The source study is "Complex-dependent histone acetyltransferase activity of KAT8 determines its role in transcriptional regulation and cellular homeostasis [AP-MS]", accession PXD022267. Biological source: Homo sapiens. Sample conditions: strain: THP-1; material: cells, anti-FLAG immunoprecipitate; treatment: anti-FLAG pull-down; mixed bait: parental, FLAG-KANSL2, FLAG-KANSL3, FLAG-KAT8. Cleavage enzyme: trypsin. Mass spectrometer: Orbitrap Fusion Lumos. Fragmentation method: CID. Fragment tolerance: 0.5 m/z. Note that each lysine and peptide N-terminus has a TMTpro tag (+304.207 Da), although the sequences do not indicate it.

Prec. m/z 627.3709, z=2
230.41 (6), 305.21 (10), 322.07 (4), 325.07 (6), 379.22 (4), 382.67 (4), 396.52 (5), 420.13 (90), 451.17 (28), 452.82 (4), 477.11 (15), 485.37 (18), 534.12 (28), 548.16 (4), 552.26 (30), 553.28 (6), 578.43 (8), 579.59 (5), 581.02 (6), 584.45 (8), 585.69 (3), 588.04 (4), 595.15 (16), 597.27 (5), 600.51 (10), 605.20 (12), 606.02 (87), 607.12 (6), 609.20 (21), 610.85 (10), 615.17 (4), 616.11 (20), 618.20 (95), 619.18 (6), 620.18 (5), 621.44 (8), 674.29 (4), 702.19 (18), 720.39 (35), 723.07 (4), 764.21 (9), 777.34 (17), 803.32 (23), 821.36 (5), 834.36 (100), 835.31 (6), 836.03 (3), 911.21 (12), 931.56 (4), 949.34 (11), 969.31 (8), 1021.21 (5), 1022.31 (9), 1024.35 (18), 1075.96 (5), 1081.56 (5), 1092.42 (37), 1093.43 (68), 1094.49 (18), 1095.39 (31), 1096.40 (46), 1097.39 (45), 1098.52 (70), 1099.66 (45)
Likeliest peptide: DGGPATK (0.90)
PTMs: only the fixed ones | Monoisotopic mass: 1252.7272 Da | Explained intensity: 40% | Precursor neutral mass: 1252.727 Da
Fragment matches:
451.17: y1 +K
552.26: y2 +T
720.39: y4 +PA
777.34: y5 +G
834.36: y6 +G
420.13: b1 +D
477.11: b2 +G
534.12: b3 +G
702.19: b5 +PA
803.32: b6 +T
605.20: y3-H2O
674.29: a5
618.20: parent-H2O^2
553.28: y2 M+1
835.31: y6 M+1